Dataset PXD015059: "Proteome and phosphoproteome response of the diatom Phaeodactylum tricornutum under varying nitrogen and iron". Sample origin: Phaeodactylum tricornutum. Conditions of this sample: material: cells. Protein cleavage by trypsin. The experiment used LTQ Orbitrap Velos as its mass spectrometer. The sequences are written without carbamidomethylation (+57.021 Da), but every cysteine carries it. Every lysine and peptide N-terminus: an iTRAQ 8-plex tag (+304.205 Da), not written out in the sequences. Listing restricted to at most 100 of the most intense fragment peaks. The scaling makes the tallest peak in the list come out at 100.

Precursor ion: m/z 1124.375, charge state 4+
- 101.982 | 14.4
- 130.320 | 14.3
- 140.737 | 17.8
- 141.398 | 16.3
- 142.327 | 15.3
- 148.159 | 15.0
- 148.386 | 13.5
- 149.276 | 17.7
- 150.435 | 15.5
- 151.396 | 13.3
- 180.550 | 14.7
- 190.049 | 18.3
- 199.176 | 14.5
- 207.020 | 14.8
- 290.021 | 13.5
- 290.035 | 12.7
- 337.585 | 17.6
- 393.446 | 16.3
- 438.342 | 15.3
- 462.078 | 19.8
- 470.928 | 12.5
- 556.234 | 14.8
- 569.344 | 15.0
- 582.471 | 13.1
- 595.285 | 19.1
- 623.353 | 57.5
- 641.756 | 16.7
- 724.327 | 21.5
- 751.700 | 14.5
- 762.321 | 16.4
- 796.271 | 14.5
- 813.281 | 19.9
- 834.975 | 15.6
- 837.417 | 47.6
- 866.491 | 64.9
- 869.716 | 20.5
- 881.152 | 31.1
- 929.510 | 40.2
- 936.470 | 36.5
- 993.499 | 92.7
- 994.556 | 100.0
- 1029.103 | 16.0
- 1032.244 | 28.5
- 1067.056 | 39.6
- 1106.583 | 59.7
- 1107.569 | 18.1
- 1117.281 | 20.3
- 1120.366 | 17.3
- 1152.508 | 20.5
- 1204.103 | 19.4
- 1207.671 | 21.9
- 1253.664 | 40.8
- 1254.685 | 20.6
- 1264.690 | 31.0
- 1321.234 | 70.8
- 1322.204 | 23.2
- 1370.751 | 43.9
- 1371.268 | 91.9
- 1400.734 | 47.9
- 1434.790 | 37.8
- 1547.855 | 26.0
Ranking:
1. TFAEIPN[Deamidated]GFAAFKEIPAGGLVQLLFFIGVLESSVM[Oxidation]R | 70%
2. something unlisted | 30%
Observed mass: 4493.471 Da
Fragment ions: y5 at 595.285, y6 at 724.327, y7 at 837.417, y8 at 936.470, y9 at 993.499, y10 at 1106.583, y11 at 1253.664, y12 at 1400.734, b5 at 866.491, b17²⁺ at 1207.671, b19²⁺ at 1264.690, b20²⁺ at 1321.234, b21²⁺ at 1370.751, b22²⁺ at 1434.790, b24²⁺ at 1547.855, y9-CH4SO at 929.510